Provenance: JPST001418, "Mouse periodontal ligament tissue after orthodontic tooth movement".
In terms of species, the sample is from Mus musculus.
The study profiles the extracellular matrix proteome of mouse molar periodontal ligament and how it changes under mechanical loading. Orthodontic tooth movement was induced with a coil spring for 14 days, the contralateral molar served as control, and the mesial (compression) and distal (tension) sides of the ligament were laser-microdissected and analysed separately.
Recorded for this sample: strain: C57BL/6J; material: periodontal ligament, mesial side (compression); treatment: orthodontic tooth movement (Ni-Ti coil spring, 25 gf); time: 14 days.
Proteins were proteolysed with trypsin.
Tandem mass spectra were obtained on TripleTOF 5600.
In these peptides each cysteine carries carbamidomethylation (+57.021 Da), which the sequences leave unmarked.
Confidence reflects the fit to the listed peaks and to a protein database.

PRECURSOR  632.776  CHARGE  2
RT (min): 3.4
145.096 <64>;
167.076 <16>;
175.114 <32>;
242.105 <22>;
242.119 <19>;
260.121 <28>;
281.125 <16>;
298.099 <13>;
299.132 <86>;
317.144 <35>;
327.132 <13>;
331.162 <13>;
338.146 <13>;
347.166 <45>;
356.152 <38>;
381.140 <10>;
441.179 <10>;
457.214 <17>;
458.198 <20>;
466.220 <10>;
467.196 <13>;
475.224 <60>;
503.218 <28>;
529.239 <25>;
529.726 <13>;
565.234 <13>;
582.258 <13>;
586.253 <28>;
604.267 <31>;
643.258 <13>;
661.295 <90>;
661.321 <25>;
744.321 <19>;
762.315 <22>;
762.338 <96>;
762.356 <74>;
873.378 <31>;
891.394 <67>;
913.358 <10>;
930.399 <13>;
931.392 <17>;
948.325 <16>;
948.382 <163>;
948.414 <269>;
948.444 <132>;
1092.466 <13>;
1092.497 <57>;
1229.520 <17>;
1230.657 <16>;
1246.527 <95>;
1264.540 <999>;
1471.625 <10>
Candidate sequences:
- RCWNGQGACR, 90%
Elemental formula: C49H77N21O15S2 | Calculated mass: 1263.5349 Da | Explained intensity: 54% | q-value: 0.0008 | Precursor neutral mass: 1263.537 Da | Residues whose order the peaks leave open: R1-C2, N4-A8, C9-R10
Peak identities:
299.132  b_2-18
317.144  b_2
475.224  a_3
503.218  b_3
762.338  y_7
913.358  b_8-17
930.399  b_8
931.392  y_8-17
948.414  y_8
1264.540  prec